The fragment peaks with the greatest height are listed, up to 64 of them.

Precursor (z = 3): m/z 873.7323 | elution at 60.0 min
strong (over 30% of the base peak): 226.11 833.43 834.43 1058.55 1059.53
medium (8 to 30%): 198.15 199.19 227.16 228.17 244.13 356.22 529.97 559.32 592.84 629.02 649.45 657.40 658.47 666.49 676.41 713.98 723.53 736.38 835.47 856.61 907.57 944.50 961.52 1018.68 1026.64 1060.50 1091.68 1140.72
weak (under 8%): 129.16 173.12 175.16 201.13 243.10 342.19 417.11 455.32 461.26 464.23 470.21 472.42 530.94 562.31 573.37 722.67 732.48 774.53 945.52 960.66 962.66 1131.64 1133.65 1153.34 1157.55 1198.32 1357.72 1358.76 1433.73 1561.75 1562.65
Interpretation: ENFC(+305.07)NIHVSLVPQPSSTGEQK (80%); something else (20%)
Measured neutral mass: 2618.175 Da
Explained peaks: 833.43 (y8); 1058.55 (y10); 1059.53 (y10 13C); 834.43 (y8 13C); 226.11 (b2-18); 529.97 (y10^2); 666.49 (b9-18^2); 649.45 (y6); 736.38 (y7); 244.13 (b2); 961.52 (y9); 944.50 (y9-17); 562.31 (y5); 1157.55 (y11); 129.16 (y1-18); 1561.75 (b11); 962.66 (y9 13C); 1562.65 (b11 13C); 1357.72 (y13); 461.26 (y4); 1358.76 (y13 13C)

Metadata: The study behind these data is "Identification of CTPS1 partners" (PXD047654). Sample: Homo sapiens. Proteolysis was carried out with trypsin. Fragment spectra were generated by HCD and measured on Orbitrap Fusion. Fragment m/z values are accurate only to about 0.5.